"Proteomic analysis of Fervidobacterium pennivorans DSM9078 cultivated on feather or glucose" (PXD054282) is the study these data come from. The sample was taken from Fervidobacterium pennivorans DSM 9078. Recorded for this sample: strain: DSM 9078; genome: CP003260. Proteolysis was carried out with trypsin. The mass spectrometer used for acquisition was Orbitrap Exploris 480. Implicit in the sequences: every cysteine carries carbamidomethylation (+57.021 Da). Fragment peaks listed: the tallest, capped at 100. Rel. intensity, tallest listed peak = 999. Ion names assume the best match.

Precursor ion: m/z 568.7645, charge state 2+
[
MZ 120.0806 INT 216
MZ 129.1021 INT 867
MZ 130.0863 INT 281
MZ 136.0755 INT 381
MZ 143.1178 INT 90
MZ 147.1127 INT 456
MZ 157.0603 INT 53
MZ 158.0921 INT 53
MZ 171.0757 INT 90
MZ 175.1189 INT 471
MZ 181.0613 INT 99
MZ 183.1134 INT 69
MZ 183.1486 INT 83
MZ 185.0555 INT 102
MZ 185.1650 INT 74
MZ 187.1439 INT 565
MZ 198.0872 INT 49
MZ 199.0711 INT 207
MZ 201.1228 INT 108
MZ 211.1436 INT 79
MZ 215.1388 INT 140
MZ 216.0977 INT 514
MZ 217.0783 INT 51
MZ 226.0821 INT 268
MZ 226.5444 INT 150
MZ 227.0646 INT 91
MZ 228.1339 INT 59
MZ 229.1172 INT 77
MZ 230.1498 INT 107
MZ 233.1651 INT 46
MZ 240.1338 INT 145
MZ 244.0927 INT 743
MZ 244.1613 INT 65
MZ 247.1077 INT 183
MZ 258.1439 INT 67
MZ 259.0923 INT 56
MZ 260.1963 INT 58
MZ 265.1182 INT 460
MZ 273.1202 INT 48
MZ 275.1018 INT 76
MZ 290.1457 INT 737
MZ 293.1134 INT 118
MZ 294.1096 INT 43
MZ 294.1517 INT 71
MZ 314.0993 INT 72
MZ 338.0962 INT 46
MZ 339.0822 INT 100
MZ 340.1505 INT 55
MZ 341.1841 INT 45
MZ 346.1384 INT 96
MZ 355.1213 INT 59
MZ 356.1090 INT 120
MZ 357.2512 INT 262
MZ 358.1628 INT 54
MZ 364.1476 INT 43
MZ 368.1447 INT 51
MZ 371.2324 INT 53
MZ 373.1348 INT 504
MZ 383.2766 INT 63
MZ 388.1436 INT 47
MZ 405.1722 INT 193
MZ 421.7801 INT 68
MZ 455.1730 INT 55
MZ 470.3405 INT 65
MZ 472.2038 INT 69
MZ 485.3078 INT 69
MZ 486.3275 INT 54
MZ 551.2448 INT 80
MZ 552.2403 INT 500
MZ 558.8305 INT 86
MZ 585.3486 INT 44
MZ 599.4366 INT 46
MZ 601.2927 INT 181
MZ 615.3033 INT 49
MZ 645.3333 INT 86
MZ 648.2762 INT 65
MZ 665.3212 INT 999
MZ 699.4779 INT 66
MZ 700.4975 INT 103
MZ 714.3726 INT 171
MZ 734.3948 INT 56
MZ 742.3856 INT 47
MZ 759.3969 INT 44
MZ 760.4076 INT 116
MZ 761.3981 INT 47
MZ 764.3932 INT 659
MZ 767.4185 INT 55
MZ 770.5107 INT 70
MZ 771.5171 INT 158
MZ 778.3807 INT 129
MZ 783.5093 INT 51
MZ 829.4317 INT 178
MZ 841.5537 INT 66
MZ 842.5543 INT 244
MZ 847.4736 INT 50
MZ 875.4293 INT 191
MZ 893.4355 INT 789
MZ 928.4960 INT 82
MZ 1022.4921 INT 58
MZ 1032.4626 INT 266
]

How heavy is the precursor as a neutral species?
Computed: 1135.514 Da. Method: (m/z − 1.00728) × 2.

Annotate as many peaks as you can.
175.1189 -> y1, 290.1457 -> y2, 405.1722 -> y3, 552.2403 -> y4, 665.3212 -> y5, 764.3932 -> y6, 893.4355 -> y7, 244.0927 -> b2, 373.1348 -> b3, 472.2038 -> b4, 158.0921 -> y1-NH3, 273.1202 -> y2-NH3, 388.1436 -> y3-NH3, 875.4293 -> y7-H2O, 226.0821 -> b2-H2O, 227.0646 -> b2-NH3, 355.1213 -> b3-H2O, 356.1090 -> b3-NH3, 455.1730 -> b4-NH3, 216.0977 -> a2, 201.1228 -> int EV-CO, 229.1172 -> int EV, 259.0923 -> int EE, 340.1505 -> int EEV-H2O, 358.1628 -> int EEV, 120.0806 -> F immonium

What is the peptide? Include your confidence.
* NEEVLFDDR | 0.99
Likely also present: TIEKIDEVLNEQM[+15.9949]K (3+), giving 147.1127 -> y1, 215.1388 -> b2, 551.2448 -> y4, 778.3807 -> y6, 829.4317 -> b7, 928.4960 -> b8